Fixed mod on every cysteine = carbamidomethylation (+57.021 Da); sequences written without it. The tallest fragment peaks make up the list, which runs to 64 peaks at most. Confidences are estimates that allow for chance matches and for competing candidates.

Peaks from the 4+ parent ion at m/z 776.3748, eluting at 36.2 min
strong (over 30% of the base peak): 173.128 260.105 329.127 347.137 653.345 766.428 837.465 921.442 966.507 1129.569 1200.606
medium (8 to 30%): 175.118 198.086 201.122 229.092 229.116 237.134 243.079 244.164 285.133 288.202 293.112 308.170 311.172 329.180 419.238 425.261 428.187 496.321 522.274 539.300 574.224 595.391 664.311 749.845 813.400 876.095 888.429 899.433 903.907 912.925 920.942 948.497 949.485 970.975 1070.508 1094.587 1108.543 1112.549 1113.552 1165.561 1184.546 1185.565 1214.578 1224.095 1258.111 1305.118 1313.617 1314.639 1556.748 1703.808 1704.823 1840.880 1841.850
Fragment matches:
| m/z | ion |
|---|---|
| 175.118 | y1 |
| 288.202 | y2 |
| 425.261 | y3 |
| 539.300 | y4 |
| 653.345 | y5 |
| 766.428 | y6 |
| 837.465 | y7 |
| 419.238 | y7++ |
| 966.507 | y8 |
| 1129.569 | y9 |
| 1200.606 | y10 |
| 1314.639 | y11 |
| 1556.748 | y13 |
| 1703.808 | y14 |
| 1840.880 | y15 |
| 920.942 | y15++ |
| 1108.543 | y18++ |
| 1165.561 | y19++ |
| 1258.111 | y21++ |
| 260.105 | b2 |
| 347.137 | b3 |
| 522.274 | y4-NH3 |
| 948.497 | y8-H2O |
| 949.485 | y8-NH3 |
| 1112.549 | y9-NH3 |
| 1313.617 | y22-NH3++ |
| 243.079 | b2-NH3 |
| 329.127 | b3-H2O |
| 173.128 | int SI-CO |
| 201.122 | int SI |
| 229.092 | int NN |
| 237.134 | int VH |
| 285.133 | int HF |
| 293.112 | int YE |
| 311.172 | int QSI-H2O |
| 329.180 | int QSI |
| 428.187 | int QANN |
| 921.442 | y15++ M+1 |
| 1113.552 | y9-NH3 M+1 |
| 1704.823 | y14 M+1 |
Peptide call: MQSIQANNYLVHFNQNAYEALNNHLR
Certainty: confident, 99%
PTMs: none | Chemical formula: C135H204N42O41S | Theoretical neutral mass: 3101.4890 Da | Bonds covered: 19 of 25 | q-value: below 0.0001 | Protein: 3-dehydroquinate synthase (Fjoh_2812, A5FG37) | Protein positions: 1-26 | Organism: Flavobacterium johnsoniae | Precursor neutral mass: 3101.470 Da | Residues whose order the peaks leave open: M1-Q2, I4-Q5, A6-N7, Y9-V11, N14-Q15

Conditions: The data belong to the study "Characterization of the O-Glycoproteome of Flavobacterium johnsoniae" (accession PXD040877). This sample is of Flavobacterium johnsoniae UW101 origin. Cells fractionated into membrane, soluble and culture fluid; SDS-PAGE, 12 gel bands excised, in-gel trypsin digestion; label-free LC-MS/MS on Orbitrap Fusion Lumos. The peptides result from digestion with trypsin. Note that the instrument was Orbitrap Fusion Lumos.